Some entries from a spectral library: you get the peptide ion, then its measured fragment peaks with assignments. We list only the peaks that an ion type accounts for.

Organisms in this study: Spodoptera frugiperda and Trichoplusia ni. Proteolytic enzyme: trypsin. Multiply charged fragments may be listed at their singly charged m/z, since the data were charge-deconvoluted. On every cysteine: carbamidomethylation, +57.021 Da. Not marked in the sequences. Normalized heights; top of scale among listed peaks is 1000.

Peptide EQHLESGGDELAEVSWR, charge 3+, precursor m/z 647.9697
175.12 [86] = y1
201.09 [35] = int(AE)
274.12 [27] = int(SW)
344.17 [27] = y2-NH3
361.20 [36] = y2
377.16 [42] = b3-H2O
395.17 [46] = b3
448.23 [250] = y3
477.20 [30] = b9^2
508.26 [43] = b4
541.73 [45] = b10^2
547.30 [378] = y4
619.29 [92] = b5-H2O
637.30 [160] = b5
676.34 [570] = y5
747.38 [1000] = y6
838.37 [48] = b8
860.46 [138] = y7
935.40 [103] = b9-H2O
953.39 [206] = b9
1064.43 [84] = b10-H2O
1082.44 [692] = b10
1195.53 [40] = b11
Estimated probability: 99%